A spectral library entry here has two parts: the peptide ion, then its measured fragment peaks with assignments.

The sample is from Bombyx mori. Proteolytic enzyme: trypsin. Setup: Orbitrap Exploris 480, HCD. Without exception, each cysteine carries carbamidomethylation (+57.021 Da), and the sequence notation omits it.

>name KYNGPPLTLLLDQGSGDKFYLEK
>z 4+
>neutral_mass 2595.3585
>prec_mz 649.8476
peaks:
• 183.150;6
• 187.144;11
• 193.097;5
• 199.108;7
• 199.181;18
• 211.144;5
• 215.139;8
• 227.103;8
• 227.177;9
• 233.165;43
• 244.093;4
• 258.145;7 "y2-H2O"
• 261.160;53
• 276.157;6 "y2"
• 280.645;5 "b5 2+"
• 284.126;4
• 291.135;6
• 294.183;4
• 301.117;4 "int(DQG)"
• 319.129;4
• 329.174;4 "b6 2+"
• 331.198;10
• 389.235;4
• 403.200;6
• 427.234;5 "b8-H2O 2+"
• 431.191;5
• 463.231;11 "b4"
• 464.731;45
• 469.778;6
• 481.240;4
• 498.268;26
• 521.272;9
• 552.306;6 "y4"
• 560.285;13 "b5"
• 561.295;7
• 592.805;8
• 593.309;12
• 617.336;5
• 627.311;4 "y11-H2O 2+"
• 627.804;8 "y11-NH3 2+"
• 632.327;4
• 636.317;5 "y11 2+"
• 645.339;4 "parent-H2O 4+"
• 693.827;10 "y12 2+"
• 702.358;26
• 732.351;6
• 750.375;12 "y13 2+"
• 770.421;9 "b7"
• 806.922;7 "y14 2+"
• 827.468;4 "y6"
• 831.401;16
• 853.458;10 "b8-H2O"
• 862.472;5
• 871.471;9 "b8"
• 879.421;7
• 928.454;100
• 940.509;4 "b18-H2O 2+"
• 980.469;13
• 984.556;8 "b9"
• 999.520;5 "y8"
• 1041.540;13
• 1087.559;4
• 1143.572;10 "y10"
• 1386.657;5 "y12"
Estimated confidence: near certain

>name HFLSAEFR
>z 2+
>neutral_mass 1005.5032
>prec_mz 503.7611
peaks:
• 110.071;100 "immonium H"
• 112.087;4 "immonium R-NH3"
• 115.087;2
• 120.081;45 "immonium F"
• 129.102;18
• 130.066;2
• 130.086;9
• 136.076;22
• 138.067;5
• 141.102;2
• 147.113;13
• 149.045;5
• 158.093;5 "y1-NH3"
• 159.093;2
• 167.056;2
• 169.097;2
• 175.119;17 "y1"
• 183.113;3 "int(LS-H2O)"
• 183.149;2
• 185.165;2
• 187.108;2
• 190.097;2
• 193.098;2
• 194.098;2
• 201.123;2 "int(LS)"
• 212.120;5
• 223.155;5
• 232.141;2
• 233.166;3 "int(FL-CO)"
• 245.130;2
• 249.160;2
• 251.151;8
• 257.140;31 "a2"
• 260.197;5
• 261.159;2 "int(FL)"
• 281.051;3
• 285.135;23 "b2"
• 288.120;2 "int(SAE)"
• 299.062;7
• 300.061;2
• 305.161;6 "y2-NH3"
• 322.188;17 "y2"
• 344.977;2
• 346.227;3
• 364.234;3
• 380.209;9 "b3-H2O"
• 398.218;2 "b3"
• 401.208;2
• 415.037;2
• 492.292;2
• 493.277;3
• 522.268;2 "y4"
• 576.319;3
• 586.297;4
• 594.327;3
• 609.301;13 "y5"
• 637.284;3
• 685.330;2 "b6"
• 705.362;2 "y6-NH3"
• 722.385;39 "y6"
• 851.302;4
• 869.453;35 "y7"
• 986.384;2
• 1014.381;2
Estimated confidence: near certain

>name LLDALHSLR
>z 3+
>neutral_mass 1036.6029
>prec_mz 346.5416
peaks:
• 110.071;70 "immonium H"
• 112.087;3 "immonium R-NH3"
• 115.086;3
• 120.081;13
• 128.107;27
• 129.102;10
• 130.066;13
• 130.086;13
• 136.076;3
• 147.113;17
• 156.077;4
• 157.134;12
• 158.093;5 "y1-NH3"
• 159.077;23 "int(DA-CO)"
• 159.092;10
• 166.062;4
• 170.060;4
• 173.129;6 "int(SL-CO)"
• 175.119;30 "y1"
• 178.134;3
• 183.114;7 "int(SL-H2O)"
• 185.165;3
• 187.071;15 "int(DA)"
• 199.181;33 "a2"
• 201.124;16 "int(SL)"
• 225.099;6 "int(HS)"
• 227.175;4 "b2"
• 229.119;36 "int(LD)"
• 232.114;4
• 232.141;7
• 234.123;3
• 247.647;9 "y4-H2O 2+"
• 251.152;7 "int(LH)"
• 256.651;69 "y4 2+"
• 266.162;4
• 284.172;8
• 285.145;4
• 288.172;3
• 288.204;10 "y2"
• 300.156;23 "int(LDA)"
• 304.186;4 "y5-H2O 2+"
• 313.193;20 "y5 2+"
• 314.112;3
• 322.187;3 "int(ALH)"
• 329.032;3
• 330.143;3
• 331.196;3
• 333.193;6
• 338.186;3 "int(LHS)"
• 348.713;14 "y6 2+"
• 353.704;4
• 375.236;64 "y3"
• 397.219;4 "y7-H2O 2+"
• 406.225;23 "y7 2+"
• 409.223;5 "int(ALHS)"
• 440.266;3
• 462.769;8 "y8 2+"
• 494.287;6 "y4-H2O"
• 495.268;8 "y4-NH3"
• 512.295;100 "y4"
• 567.329;3
• 625.379;28 "y5"
• 696.417;25 "y6"
• 811.445;31 "y7"
Estimated confidence: near certain